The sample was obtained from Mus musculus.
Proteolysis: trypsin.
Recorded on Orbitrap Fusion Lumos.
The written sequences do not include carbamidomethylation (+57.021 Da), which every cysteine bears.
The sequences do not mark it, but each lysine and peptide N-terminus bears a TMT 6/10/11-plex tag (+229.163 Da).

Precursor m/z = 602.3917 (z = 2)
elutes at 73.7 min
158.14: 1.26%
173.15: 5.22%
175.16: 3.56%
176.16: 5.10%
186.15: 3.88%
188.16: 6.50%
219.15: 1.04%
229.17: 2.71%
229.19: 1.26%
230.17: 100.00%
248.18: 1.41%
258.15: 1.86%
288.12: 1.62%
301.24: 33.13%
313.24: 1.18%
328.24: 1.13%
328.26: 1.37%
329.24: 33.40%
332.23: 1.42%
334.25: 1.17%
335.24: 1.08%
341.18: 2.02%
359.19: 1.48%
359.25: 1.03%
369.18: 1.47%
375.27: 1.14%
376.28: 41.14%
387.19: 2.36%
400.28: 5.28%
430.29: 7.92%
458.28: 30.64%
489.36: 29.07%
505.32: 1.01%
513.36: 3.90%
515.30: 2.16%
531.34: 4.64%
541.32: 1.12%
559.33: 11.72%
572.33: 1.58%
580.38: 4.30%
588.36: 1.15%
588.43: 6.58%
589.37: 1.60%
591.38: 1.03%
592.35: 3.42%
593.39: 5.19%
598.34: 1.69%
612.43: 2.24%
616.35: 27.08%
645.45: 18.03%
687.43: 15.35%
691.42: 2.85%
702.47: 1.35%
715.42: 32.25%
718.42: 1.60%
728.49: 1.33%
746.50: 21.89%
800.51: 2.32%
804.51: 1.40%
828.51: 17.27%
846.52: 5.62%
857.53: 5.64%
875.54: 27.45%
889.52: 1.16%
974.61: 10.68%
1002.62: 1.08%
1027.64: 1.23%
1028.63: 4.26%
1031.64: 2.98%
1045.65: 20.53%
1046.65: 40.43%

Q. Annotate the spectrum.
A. 376.28 y1 | 505.32 y2 | 592.35 y3 | 691.42 y4 | 804.51 y5 | 875.54 y6 | 329.24 b1 | 400.28 b2 | 513.36 b3 | 612.43 b4 | 828.51 b6 | 359.25 y1-NH3 | 857.53 y6-H2O | 301.24 a1 | 800.51 a6 | 593.39 precursor-H2O^2 | 230.17 cleaved tag

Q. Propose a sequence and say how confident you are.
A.
- VAIVSEK | 90%
Likely interfering peptide: VETGVLK (2+, m/z 602.39): 458.28 b2 | 489.36 y2 | 559.33 b3 | 588.43 y3 | 616.35 b4 | 645.45 y4 | 715.42 b5 | 746.50 y5